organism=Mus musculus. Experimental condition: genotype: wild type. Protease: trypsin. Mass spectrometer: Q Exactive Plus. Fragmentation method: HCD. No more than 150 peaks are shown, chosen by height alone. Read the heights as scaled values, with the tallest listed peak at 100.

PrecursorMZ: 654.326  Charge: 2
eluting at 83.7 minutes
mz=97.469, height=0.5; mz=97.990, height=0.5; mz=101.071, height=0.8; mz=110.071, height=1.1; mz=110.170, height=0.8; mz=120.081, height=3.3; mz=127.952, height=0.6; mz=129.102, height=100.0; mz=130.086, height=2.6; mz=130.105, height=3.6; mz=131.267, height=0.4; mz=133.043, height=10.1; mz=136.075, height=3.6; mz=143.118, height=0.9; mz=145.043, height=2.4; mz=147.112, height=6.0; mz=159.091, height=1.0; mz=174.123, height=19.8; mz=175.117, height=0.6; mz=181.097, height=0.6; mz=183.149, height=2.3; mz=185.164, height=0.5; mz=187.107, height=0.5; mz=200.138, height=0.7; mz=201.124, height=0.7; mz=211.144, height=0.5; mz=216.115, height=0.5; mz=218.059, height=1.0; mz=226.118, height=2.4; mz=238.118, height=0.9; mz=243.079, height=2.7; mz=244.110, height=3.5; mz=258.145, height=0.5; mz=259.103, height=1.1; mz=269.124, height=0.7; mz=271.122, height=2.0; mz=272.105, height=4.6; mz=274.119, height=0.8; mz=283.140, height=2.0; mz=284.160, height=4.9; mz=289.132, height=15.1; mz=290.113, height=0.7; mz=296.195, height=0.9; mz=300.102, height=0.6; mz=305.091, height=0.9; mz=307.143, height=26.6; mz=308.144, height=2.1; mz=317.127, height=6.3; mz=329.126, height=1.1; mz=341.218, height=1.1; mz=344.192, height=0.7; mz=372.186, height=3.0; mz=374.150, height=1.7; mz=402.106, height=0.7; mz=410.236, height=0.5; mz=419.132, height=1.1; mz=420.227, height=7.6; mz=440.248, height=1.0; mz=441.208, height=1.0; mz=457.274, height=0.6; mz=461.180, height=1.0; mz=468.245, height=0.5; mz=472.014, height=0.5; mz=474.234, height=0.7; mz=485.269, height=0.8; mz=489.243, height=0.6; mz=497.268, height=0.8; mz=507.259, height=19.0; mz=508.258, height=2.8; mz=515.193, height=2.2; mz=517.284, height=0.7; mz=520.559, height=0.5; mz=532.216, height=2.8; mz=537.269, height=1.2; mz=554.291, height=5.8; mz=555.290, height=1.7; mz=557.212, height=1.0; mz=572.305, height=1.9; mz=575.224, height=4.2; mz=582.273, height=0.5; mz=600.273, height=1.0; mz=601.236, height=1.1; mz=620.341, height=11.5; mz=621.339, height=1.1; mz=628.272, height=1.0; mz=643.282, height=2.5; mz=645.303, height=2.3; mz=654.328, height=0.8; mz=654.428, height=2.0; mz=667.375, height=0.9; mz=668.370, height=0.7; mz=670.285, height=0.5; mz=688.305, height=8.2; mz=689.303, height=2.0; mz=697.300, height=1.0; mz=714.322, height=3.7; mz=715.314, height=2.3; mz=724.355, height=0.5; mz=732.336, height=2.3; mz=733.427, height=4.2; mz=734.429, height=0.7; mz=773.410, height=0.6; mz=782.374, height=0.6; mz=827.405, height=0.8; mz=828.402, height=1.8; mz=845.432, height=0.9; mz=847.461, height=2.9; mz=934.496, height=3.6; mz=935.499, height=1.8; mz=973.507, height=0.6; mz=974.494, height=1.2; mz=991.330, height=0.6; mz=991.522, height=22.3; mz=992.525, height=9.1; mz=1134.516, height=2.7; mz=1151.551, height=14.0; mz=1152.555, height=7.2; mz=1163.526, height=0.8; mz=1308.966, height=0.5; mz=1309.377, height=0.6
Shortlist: {"[+57.0215]-VC[+57.0215]GSNLLSIC[+57.0215]K": 0.90}
Molecular formula: C53H94N16O18S2; Matched intensity: 72%; Backbone bonds with an ion: 10 of 10; Organism: Mus musculus; Precursor neutral mass: 1306.637 Da
Assigned peaks:
129.102,a1
130.086,y1-NH3
130.105,a1 isotope
133.043,imm C(cam)
147.112,y1
201.124,LS internal
218.059,C[+57.0215]G internal
259.103,GSN internal
274.119,IC[+57.0215] internal
289.132,a2
290.113,y2-NH3
305.091,C[+57.0215]GS internal
307.143,y2
308.144,y2 isotope
317.127,b2
341.218,NLL internal
372.186,GSNL internal
374.150,b3
419.132,C[+57.0215]GSN internal
420.227,y3
461.180,b4
474.234,LSIC[+57.0215] internal
489.243,y4-H2O
507.259,y4
508.258,y4 isotope
557.212,b5-H2O
575.224,b5
620.341,y5
654.328,precursor 2+
688.305,b6
689.303,b6 isotope
733.427,y6
734.429,y6 isotope
847.461,y7
934.496,y8
935.499,y8 isotope
973.507,y9-H2O
974.494,y9-NH3
991.522,y9
992.525,y9 isotope
1134.516,y10-NH3
1151.551,y10
1152.555,y10 isotope